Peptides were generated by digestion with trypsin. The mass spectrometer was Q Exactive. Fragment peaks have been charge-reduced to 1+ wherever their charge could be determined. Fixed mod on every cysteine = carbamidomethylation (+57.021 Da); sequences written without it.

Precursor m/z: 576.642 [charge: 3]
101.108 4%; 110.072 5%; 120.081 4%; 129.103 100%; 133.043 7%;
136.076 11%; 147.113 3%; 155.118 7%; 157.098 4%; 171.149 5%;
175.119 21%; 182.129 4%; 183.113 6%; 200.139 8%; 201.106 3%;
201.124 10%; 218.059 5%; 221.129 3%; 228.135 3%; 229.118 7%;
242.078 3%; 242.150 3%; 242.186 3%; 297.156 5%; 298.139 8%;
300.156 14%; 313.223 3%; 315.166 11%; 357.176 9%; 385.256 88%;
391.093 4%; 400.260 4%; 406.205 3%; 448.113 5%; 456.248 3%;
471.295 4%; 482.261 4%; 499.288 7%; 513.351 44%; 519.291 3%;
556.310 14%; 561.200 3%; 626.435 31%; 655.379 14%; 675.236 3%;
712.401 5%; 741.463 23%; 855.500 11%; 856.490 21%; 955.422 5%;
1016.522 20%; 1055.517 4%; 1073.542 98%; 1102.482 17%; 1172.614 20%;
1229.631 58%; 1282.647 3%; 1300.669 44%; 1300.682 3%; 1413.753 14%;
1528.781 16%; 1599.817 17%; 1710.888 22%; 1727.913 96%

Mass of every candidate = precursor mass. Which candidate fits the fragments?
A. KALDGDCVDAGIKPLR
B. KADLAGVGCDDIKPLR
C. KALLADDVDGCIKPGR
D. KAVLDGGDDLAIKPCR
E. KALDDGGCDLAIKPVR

B
Matched b and y ions by option: 10 for A, 21 for B, 5 for C, 5 for D and 6 for E.

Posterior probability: 99%
Peak assignments: 101.108 -> a1+, 129.103 -> internal GV-CO, 133.043 -> Imm-C(cam), 157.098 -> internal GV, 175.119 -> y1+, 182.129 -> b2-H2O+, 183.113 -> b2-NH3+, 200.139 -> b2+, 201.124 -> internal DL-CO, 218.059 -> internal GC, 228.135 -> internal AGV, 229.118 -> internal DL, 242.150 -> internal LAG, 242.186 -> internal IK, 297.156 -> b3-H2O+, 298.139 -> b3-NH3+, 300.156 -> internal ADL, 315.166 -> b3+, 357.176 -> internal DLAG, 385.256 -> y3+, 391.093 -> internal CDD, 448.113 -> internal GCDD, 471.295 -> a5+, 482.261 -> b5-NH3+, 499.288 -> b5+, 513.351 -> y4+, 556.310 -> b6+, 626.435 -> y5+, 655.379 -> b7+, 712.401 -> b8+, 741.463 -> y6+, 856.490 -> y7+, 1016.522 -> y8+, 1073.542 -> y9+, 1102.482 -> b11+, 1172.614 -> y10+, 1229.631 -> y11+, 1282.647 -> y12-H2O+, 1300.669 -> y12+, 1413.753 -> y13+, 1528.781 -> y14+, 1599.817 -> y15+, 1727.913 -> prec+